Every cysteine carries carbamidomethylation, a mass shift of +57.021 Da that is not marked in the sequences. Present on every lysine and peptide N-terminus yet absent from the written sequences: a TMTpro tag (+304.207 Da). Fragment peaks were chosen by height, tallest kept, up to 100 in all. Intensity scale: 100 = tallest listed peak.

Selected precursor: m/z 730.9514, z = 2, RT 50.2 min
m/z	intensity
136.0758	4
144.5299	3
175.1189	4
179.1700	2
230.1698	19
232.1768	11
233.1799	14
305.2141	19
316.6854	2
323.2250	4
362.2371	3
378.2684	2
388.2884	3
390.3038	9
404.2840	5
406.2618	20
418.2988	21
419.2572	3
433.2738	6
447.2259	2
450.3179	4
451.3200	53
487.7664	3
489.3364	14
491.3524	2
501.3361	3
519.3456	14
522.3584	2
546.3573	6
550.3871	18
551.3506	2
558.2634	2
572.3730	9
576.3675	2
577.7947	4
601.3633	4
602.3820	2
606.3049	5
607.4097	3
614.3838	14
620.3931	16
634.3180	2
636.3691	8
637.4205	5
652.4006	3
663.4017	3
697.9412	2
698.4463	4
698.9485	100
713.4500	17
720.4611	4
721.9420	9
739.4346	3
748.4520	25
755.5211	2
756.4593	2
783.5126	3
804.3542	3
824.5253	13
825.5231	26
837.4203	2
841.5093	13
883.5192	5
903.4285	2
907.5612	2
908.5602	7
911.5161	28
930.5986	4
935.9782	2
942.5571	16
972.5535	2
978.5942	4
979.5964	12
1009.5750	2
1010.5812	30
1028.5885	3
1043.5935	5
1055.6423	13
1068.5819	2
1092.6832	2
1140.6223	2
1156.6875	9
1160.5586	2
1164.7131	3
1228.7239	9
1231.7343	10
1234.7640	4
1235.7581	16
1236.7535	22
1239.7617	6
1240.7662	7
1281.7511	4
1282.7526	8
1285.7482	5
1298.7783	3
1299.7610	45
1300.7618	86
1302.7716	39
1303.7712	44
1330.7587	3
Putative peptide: TLTQYVK (0.99)
Precursor mass error: -0.9 ppm
Share of listed intensity explained: 30%
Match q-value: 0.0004
Source protein: Tetratricopeptide repeat protein 38 (Ttc38, A3KMP2)
Protein positions: 30-36
Taxon: Mus musculus
Precursor neutral mass: 1459.888 Da
Order not shown by the fragments: none
What each peak is: 136.0758 immonium Y; 305.2141 cleaved tag; 378.2684 a1; 406.2618 b1; 451.3200 y1; 491.3524 a2; 501.3361 b2-H2O; 519.3456 b2; 550.3871 y2; 602.3820 b3-H2O; 620.3931 b3; 713.4500 y3; 720.4611 a4; 721.9420 parent-H2O 2+; 748.4520 b4; 841.5093 y4; 883.5192 a5; 911.5161 b5; 942.5571 y5; 1010.5812 b6; 1055.6423 y6

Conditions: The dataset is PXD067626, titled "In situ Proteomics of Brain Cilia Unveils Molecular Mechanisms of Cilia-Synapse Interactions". The sample analysed here came from Mus musculus. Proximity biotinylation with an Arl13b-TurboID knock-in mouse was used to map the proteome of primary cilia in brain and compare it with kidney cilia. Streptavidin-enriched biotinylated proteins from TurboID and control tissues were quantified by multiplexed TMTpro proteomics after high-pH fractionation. Experimental condition: extract: streptavidin-enriched biotinylated proteins; fraction: fraction 9. The enzyme used for digestion was trypsin. Tandem mass spectra were obtained by HCD.